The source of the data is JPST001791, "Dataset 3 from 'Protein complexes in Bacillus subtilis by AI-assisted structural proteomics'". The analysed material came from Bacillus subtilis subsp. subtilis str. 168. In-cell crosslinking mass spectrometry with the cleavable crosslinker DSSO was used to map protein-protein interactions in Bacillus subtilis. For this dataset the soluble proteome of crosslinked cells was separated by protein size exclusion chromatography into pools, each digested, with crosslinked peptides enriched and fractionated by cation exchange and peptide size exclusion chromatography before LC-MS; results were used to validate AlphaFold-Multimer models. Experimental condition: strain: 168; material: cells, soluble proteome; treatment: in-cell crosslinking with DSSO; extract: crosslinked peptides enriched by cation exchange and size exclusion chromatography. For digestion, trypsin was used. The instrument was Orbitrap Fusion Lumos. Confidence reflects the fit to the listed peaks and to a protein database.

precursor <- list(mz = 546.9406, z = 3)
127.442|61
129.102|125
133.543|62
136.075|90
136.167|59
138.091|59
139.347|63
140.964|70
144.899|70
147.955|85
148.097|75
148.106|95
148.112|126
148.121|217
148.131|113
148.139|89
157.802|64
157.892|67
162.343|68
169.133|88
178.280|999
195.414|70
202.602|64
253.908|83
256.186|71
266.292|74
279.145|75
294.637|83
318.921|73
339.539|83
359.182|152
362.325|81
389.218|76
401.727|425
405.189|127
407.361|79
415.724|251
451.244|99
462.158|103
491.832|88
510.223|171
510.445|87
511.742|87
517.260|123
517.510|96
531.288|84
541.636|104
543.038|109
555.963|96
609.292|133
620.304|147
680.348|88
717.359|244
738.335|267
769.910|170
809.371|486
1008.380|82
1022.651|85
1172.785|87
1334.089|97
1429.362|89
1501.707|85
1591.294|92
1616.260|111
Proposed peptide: VNKYDPIAEVM(ox)TDK
Certainty: good, 90%
Modifications: oxidation on M11 | Formula: C71H115N17O25S | Precursor mass error: +1.8 ppm | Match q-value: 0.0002 | Protein: Lipoamide acyltransferase component of branched-chain alpha-keto acid dehydrogenase complex (bfmBB, P37942) | Position in protein: 31-44 | Protein's organism: Bacillus subtilis | Residues whose order the peaks leave open: V1-D5, M11-K14
What each peak is:
129.102 y(1)-H2O
136.075 imm Y
359.182 b(6)²⁺
405.189 y(7)²⁺
415.724 b(7)²⁺
451.244 b(8)²⁺
510.223 y(4)
609.292 y(5)
620.304 b(5)
717.359 b(6)
738.335 y(6)
809.371 y(7)